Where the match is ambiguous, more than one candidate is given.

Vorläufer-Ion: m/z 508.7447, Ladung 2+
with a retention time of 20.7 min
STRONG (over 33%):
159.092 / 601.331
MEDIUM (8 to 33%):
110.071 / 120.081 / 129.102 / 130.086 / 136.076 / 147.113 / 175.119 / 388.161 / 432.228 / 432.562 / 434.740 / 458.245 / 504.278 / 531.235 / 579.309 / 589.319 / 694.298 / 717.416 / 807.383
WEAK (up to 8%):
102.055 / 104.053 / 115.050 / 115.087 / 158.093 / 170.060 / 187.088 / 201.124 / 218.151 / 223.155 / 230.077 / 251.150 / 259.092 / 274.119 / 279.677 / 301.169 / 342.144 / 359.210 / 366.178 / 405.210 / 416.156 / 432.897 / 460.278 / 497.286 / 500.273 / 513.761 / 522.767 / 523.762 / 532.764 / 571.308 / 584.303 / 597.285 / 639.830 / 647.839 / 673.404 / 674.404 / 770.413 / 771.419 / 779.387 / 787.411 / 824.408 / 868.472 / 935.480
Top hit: GGDWPVTER (99%)
Modified residues: none | Precursor mass error: +2.5 ppm | Backbone bonds with an ion: 6 of 8 | Protein: PpiC-type peptidyl-prolyl cis-trans isomerase (Amuc_0289, B2UMS5) | Organism: Akkermansia muciniphila | Measured neutral mass: 1015.475 Da | Order not fixed by the main ion series: T7-E8
Peaks accounted for:
ion	m/z
imm(E)	102.055
b2	115.050
y1-NH3	158.093
imm(W)	159.092
y1	175.119
b3	230.077
y5++	301.169
a4	388.161
y3	405.210
b4	416.156
y4	504.278
y5-NH3	584.303
y5	601.331
y6	787.411
Looks chimeric with: RQMDYLKEELAK/3 at m/z 508.60, with y1 147.113, y2 218.151, y4 460.278, b4 531.235, y5 589.319, b5 694.298, y6 717.416, b6 807.383, b7 935.480

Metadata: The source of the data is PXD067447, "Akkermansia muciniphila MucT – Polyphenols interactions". The biological source of the sample is Akkermansia muciniphila ATCC BAA-835. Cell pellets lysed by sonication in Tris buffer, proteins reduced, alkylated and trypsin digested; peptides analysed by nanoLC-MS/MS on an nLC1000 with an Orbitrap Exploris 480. Experimental condition: strain: MucT (ATCC BAA-835); material: cells; medium: basal medium; treatment: vehicle control; time: 21 h. Cleaved with trypsin. These are HCD spectra acquired on Orbitrap Exploris 480.